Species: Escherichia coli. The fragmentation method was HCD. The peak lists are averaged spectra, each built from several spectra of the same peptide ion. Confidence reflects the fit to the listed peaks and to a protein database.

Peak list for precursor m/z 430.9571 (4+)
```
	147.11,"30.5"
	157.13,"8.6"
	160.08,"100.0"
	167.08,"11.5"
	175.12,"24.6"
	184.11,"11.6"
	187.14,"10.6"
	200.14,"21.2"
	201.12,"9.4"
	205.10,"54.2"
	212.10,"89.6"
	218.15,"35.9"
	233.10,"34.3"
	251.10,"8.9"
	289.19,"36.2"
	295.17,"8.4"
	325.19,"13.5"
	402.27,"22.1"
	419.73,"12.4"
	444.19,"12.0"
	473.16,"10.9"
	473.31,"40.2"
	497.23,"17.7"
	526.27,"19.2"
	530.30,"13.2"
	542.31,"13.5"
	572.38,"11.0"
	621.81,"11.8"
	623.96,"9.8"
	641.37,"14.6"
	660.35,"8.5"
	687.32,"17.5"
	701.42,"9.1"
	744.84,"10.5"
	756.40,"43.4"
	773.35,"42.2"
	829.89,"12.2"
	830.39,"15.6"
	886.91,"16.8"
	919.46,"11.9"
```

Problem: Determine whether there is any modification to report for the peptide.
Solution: Yes, as follows: carbamidomethylation on C9.

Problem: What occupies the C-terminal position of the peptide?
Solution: Lysine, symbol K.

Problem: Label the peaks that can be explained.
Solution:
147.11  y1 +K
218.15  y2 +A
289.19  y3 +A
402.27  y4 +L
473.31  y5 +A
572.38  y6 +V
701.42  y7 +E
233.10  b2 +MT
444.19  b4 +PN
200.14  y2-H2O
201.12  y2-NH3
205.10  a2
325.19  internal PNI
497.23  internal PNIGD

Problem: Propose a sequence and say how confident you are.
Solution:
* MTPNIGDMC[Carbamidomethyl]EVALAAK: near certain, 99%

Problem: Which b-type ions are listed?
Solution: b2 and b4.

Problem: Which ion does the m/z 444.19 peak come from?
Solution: The signal at m/z 444.19 corresponds to b4, namely the first 4 residues (MTPN), charge 1+.